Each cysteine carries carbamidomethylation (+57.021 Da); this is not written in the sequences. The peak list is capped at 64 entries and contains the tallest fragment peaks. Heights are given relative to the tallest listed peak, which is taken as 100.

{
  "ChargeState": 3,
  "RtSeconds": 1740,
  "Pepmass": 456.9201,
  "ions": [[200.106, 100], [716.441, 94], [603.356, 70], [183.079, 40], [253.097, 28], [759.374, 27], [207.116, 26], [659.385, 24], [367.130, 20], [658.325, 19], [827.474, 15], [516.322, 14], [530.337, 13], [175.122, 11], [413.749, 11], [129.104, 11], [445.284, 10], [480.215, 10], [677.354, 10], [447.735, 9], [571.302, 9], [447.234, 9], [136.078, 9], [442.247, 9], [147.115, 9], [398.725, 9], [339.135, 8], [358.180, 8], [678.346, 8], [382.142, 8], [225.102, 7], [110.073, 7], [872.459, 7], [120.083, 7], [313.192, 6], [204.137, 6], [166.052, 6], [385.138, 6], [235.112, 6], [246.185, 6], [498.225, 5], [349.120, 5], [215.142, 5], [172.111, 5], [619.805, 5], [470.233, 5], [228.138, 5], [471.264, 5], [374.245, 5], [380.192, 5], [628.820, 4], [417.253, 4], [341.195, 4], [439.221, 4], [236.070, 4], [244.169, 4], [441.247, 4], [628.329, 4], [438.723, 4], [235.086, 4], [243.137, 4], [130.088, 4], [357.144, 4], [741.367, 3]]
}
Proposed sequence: LNNELNRPVDGK
Assignment confidence: strong
Also possible: none in contention
Modified residues: none
Molecular formula: C57H97N19O20
Calculated mass: 1367.7157 Da
Mass error: +16.6 ppm
Matched intensity: 5%
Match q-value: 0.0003
Observed mass: 1367.738 Da
Residues the ladder does not order: N3-D10
Marked peaks: y1 (147.115), y2 (204.137), y11++ (628.329), b2 (228.138), y1-H2O (129.104), y1-NH3 (130.088)

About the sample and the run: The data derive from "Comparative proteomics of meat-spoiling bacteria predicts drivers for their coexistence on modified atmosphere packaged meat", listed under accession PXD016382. Sample conditions: material: bacterial cells; medium: meat simulation medium; time: exponential growth phase. Digestion was done with trypsin. Tandem mass spectra were obtained on Q Exactive HF-X by means of HCD fragmentation.